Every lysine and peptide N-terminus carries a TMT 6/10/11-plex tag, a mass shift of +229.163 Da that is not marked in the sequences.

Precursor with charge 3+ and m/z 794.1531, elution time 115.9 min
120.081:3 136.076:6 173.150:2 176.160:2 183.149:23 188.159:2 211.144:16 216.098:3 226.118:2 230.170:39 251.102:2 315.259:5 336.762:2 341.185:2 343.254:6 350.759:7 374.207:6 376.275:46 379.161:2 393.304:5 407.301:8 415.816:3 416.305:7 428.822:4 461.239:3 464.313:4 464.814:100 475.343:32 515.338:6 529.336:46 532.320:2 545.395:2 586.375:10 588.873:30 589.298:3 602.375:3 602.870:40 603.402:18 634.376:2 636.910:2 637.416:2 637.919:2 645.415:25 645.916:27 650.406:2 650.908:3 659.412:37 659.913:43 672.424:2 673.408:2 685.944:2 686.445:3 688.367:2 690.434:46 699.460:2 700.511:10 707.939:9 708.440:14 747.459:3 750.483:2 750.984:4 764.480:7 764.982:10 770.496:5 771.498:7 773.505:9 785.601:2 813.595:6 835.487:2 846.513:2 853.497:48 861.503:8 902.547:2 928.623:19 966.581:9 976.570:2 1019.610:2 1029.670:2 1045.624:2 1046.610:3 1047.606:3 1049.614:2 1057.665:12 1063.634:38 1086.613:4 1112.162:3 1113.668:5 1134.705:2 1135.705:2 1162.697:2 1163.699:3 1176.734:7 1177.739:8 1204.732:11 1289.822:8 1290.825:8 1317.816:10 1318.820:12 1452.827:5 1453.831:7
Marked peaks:
* 464.814 = b4++
* 853.497 = y5
* 376.275 = y1
* 529.336 = b5++
* 690.434 = y4
* 659.913 = b7++ isotope
* 602.870 = b6++
* 230.170 = whole tag
* 1063.634 = y7
* 659.412 = b7++
* 475.343 = y2
* 183.149 = internal LP-CO
* 928.623 = b4
* 603.402 = y3
* 211.144 = internal LP
* 708.440 = b8++ isotope
* 1057.665 = b5
* 1318.820 = b7 isotope
* 1204.732 = b6
* 764.982 = b9++ isotope
* 700.511 = b2
* 586.375 = y3-NH3
* 1317.816 = b7
* 707.939 = b8++
* 966.581 = y6
* 407.301 = b3++
* 1290.825 = a7 isotope
* 1177.739 = a6 isotope
* 1289.822 = a7
* 764.480 = b9++
* 1176.734 = a6
* 350.759 = b2++
* 1453.831 = y10 isotope
* 813.595 = b3
* 343.254 = b1
* 136.076 = imm(Y)
* 374.207 = internal PIY
* 1452.827 = y10
* 315.259 = a1
* 120.081 = imm(F)
* 650.908 = b7-H2O++ isotope
* 589.298 = internal PIYSQ
* 1047.606 = y7-NH3 isotope
* 1046.610 = y7-NH3
* 461.239 = internal PIYS
* 216.098 = internal SQ
* 835.487 = y5-H2O
* 532.320 = y7++
* 1045.624 = y7-H2O
* 672.424 = y4-H2O
* 688.367 = internal PIYSQV
* 650.406 = b7-H2O++
* 785.601 = a3
* 379.161 = internal YSQ
* 673.408 = y4-NH3
* 1029.670 = a5
* 1019.610 = y13++
* 251.102 = internal YS
Proposed peptide: IKLDEFLPIYSQVK [0.99]
PTMs: only the fixed ones
Calculated mass: 2379.4386 Da
Intensity explained: 80%
Backbone bonds with an ion: 13 of 13
Neutral mass: 2379.437 Da
Order taken from the database: none

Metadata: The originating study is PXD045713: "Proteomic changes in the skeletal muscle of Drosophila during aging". Sample from Drosophila melanogaster. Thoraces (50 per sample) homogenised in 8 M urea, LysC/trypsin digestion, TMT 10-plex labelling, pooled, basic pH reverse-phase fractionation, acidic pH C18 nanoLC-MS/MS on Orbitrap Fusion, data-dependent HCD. Conditions of this sample: run type: fraction series; strain: w1118; material: thorax (skeletal muscle), male; mixed conditions: age 1 week and 8 weeks; fraction: 9. Proteolytic enzyme: trypsin. Acquired on Orbitrap Fusion with HCD.